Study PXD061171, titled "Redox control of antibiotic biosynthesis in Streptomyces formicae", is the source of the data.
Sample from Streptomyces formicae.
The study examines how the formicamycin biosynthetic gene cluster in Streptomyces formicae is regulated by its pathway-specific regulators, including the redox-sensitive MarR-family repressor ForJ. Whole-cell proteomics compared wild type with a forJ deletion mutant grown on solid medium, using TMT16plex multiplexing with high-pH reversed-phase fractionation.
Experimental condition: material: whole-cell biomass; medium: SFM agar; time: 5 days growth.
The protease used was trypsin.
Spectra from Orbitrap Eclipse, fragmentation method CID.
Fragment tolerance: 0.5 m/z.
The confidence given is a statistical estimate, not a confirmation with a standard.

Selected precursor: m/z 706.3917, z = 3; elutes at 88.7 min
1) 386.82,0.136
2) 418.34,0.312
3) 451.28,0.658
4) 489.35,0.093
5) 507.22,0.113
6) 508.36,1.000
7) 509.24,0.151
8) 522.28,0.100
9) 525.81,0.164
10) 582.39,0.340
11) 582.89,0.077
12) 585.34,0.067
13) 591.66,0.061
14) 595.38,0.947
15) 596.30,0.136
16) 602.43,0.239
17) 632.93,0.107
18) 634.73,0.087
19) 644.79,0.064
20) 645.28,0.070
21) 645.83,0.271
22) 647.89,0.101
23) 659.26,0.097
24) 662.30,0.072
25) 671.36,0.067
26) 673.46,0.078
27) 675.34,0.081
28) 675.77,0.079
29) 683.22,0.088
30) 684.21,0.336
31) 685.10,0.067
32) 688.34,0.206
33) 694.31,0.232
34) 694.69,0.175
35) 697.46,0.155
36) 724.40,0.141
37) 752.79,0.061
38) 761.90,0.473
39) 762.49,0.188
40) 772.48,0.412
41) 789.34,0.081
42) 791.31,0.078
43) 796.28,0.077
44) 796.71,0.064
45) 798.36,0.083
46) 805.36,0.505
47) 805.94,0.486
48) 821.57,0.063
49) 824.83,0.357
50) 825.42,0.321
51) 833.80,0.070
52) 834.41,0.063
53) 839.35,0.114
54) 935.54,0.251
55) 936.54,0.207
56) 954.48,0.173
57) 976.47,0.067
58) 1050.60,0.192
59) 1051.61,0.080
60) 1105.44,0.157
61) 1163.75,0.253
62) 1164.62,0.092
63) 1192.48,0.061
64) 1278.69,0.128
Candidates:
- [TMTpro]-IAIGLYDLDDESGK[TMTpro]: 99%
Modifications: a TMTpro tag on the N-terminus and a TMTpro tag on K14; Chemical formula: C82[13C]14H155N17[15N]4O31; Error: -0.8 ppm; Backbone bonds with an ion: 12 of 13; Source protein: Aminopeptidase N (KY5_2782, A0A291Q7N3); Location: 494-507; Protein's organism: Streptomyces formicae; Observed mass: 2116.153 Da; Order not shown by the fragments: G4-L5
Peaks accounted for: 418.34 (b1), 451.28 (y1), 489.35 (b2), 508.36 (y2), 509.24 (y2 13C), 582.39 (b8^2), 591.66 (y8^2), 595.38 (y3), 596.30 (y3 13C), 602.43 (b3), 673.46 (y9^2), 688.34 (b10-18^2), 697.46 (b10^2), 724.40 (y4), 761.90 (b11^2), 772.48 (b5), 805.36 (b12^2), 821.57 (y5-18), 824.83 (b13-18^2), 834.41 (b13^2), 839.35 (y5), 935.54 (b6), 954.48 (y6), 1050.60 (b7), 1051.61 (b7 13C), 1163.75 (b8), 1164.62 (b8 13C), 1278.69 (b9)